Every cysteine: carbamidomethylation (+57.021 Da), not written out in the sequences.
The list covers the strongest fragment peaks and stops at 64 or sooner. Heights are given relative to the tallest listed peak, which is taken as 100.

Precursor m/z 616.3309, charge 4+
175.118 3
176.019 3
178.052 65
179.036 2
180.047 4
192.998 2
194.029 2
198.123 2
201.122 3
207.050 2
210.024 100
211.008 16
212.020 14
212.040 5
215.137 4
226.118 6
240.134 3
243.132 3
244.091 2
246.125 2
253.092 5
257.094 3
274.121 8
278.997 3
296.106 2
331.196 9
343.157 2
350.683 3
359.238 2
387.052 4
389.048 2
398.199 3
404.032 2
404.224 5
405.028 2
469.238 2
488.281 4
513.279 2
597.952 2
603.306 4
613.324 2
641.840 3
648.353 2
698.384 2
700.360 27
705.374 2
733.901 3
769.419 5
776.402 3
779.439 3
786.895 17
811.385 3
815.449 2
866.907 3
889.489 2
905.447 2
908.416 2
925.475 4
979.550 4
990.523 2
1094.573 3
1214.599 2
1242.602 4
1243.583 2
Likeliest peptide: IEKEAGIKFEHLAAPQPDEIAR - 0.90
PTMs: none
Precursor mass error: -0.8 ppm
Explained intensity: 17%
Bonds covered: 10 of 21
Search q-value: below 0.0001
Measured neutral mass: 2461.294 Da
Order not fixed by the main ion series: I1-E2, K3-H11, P15-Q16, I20-A21
Peak identities:
- 175.12: y(1)
- 359.24: y(3)
- 488.28: y(4)
- 603.31: y(5)
- 700.36: y(6)
- 350.68: y(6)^2
- 925.48: y(8)
- 243.13: b(2)
- 641.84: b(11)^2
- 698.38: b(12)^2
- 733.90: b(13)^2
- 769.42: b(14)^2
- 513.28: b(14)^3
- 811.39: y(7)-17
- 215.14: a(2)

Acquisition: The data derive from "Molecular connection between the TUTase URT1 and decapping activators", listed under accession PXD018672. This one is from Arabidopsis thaliana. Arabidopsis plants expressing tagged URT1 or a mutant form (m1URT1) were used for immunoprecipitation with formaldehyde crosslinking, followed by LC-MS/MS to find URT1 interacting proteins. Tagged-URT1 pull-downs were compared with control pull-downs from Col-0 or GFP-only plants. Digestion: trypsin.